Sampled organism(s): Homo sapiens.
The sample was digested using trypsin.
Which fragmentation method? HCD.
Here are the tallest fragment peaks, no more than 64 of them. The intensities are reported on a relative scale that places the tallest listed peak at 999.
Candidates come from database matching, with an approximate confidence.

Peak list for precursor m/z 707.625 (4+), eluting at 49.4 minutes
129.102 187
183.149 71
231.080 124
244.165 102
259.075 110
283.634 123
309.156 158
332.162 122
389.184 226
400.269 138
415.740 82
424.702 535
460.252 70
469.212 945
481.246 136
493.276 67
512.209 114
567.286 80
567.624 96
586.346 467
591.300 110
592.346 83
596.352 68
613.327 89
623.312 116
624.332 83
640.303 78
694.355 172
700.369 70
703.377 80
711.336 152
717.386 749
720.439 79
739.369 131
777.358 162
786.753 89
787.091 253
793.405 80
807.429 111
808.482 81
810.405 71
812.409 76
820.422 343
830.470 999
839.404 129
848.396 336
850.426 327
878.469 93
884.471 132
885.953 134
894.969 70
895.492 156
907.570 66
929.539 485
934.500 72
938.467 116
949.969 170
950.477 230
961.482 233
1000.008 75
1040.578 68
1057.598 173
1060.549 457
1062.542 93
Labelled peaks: 244.165 -> y2 +PK | 400.269 -> y3 +R | 586.346 -> y4 +W | 717.386 -> y5 +M | 830.470 -> y6 +L | 415.740 -> y6^2 | 929.539 -> y7 +V | 1057.598 -> y8 +Q | 820.422 -> y14^2 | 884.471 -> y15^2 +K | 850.426 -> b16^2 | 885.953 -> b17^2 +A | 129.102 -> y1-H2O | 1040.578 -> y8-NH3 | 613.327 -> y10-H2O^2 | 703.377 -> precursor-NH3^4 | 512.209 -> internal PNAND
Top candidate: [Acetyl]-NEPIPPSALVKPNANDAQVLMWRPK (fairly high)
Modified residues: acetylation on the N-terminus
Elemental formula: C127H203N35O36S
Theoretical neutral mass: 2826.4851 Da
Intensity explained: 39%
Bonds covered: 10 of 24
Protein match: Protein FAM78A (FAM78A, Q5JUQ0)
Organism: Homo sapiens
Order not shown by the fragments: N1-V10, P12-D16, P24-K25